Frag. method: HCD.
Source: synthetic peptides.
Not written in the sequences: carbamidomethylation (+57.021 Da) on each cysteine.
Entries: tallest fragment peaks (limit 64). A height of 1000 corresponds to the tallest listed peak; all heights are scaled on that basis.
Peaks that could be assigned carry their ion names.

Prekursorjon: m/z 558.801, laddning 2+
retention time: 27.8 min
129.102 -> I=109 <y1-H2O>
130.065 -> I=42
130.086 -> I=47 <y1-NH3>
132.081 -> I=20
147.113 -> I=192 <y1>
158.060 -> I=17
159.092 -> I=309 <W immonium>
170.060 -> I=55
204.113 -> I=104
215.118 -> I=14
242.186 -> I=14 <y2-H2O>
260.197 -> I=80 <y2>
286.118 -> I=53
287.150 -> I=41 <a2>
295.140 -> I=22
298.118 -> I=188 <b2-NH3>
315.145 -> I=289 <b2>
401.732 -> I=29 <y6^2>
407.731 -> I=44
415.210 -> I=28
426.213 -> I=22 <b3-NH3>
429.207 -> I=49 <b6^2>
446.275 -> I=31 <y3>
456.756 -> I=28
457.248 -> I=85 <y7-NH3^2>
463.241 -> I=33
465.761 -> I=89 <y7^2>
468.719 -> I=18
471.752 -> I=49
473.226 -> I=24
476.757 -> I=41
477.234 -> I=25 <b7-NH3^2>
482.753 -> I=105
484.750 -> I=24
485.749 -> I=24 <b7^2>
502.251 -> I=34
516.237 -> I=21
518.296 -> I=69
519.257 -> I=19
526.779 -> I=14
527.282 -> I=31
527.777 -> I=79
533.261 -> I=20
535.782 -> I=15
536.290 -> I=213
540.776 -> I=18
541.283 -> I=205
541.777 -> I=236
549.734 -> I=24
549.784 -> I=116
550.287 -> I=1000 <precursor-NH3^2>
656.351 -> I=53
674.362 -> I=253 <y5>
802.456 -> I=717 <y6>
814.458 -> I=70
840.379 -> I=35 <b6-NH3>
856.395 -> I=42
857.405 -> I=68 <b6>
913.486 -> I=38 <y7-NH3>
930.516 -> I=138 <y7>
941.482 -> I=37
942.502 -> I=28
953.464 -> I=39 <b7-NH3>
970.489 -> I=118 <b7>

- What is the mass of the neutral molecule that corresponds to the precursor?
  1115.587 Da, obtained as 2 × (m/z − 1.00728).

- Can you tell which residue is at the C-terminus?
  It is lysine (K).

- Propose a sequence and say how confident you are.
  #1 WQKNNWLK 0.99

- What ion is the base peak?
  The m/z 550.287 peak is precursor-NH3^2, meaning the whole peptide after loss of ammonia.

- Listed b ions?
  b2, b6 and b7.

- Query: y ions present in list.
  y1, y2, y3, y5, y6 and y7.

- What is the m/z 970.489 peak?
  m/z 970.489 is identified as b7, representing the first 7 residues (WQKNNWL), charge 1+.